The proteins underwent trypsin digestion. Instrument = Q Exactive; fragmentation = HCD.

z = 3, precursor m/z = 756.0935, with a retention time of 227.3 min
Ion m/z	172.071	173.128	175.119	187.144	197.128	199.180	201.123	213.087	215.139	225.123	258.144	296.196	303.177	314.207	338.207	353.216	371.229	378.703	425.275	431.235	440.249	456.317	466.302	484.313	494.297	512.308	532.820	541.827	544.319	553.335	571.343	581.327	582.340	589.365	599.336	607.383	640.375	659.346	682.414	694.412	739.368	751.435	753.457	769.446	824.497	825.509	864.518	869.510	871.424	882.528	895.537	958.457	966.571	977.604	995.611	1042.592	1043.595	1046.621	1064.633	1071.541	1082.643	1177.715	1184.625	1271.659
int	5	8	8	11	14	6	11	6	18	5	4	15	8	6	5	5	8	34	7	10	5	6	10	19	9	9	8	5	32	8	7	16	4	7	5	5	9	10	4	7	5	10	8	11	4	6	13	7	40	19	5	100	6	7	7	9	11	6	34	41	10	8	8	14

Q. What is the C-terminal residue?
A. The residue is arginine (R).

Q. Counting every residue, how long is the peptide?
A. 21 residues long.

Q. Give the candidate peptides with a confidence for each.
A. LTVGLSPTLLSLLSDPDLQQR
Certainty: 0.99

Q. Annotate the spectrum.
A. 175.119 [y1], 303.177 [y2], 431.235 [y3], 544.319 [y4], 659.346 [y5], 378.703 [y6^2+], 871.424 [y7], 958.457 [y8], 1071.541 [y9], 1184.625 [y10], 1271.659 [y11], 215.139 [b2], 314.207 [b3], 371.229 [b4], 484.313 [b5], 571.343 [b6], 769.446 [b8], 882.528 [b9], 995.611 [b10], 1082.643 [b11], 739.368 [y6-NH3], 197.128 [b2-H2O], 296.196 [b3-H2O], 353.216 [b4-H2O], 466.302 [b5-H2O], 553.335 [b6-H2O], 751.435 [b8-H2O], 864.518 [b9-H2O], 977.604 [b10-H2O], 1064.633 [b11-H2O], 1177.715 [b12-H2O], 187.144 [a2], 456.317 [a5], 173.128 [internal TV-CO], 201.123 [internal TV], 213.087 [internal DP], 258.144 [internal TVG], 425.275 [internal PTLL], 512.308 [internal PTLLS]

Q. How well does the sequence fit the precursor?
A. By calculation the m/z is 756.0933, which means an error of +0.3 ppm.

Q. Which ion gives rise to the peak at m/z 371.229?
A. m/z 371.229 is due to b4, that is, the first 4 residues (LTVG), charge 1+.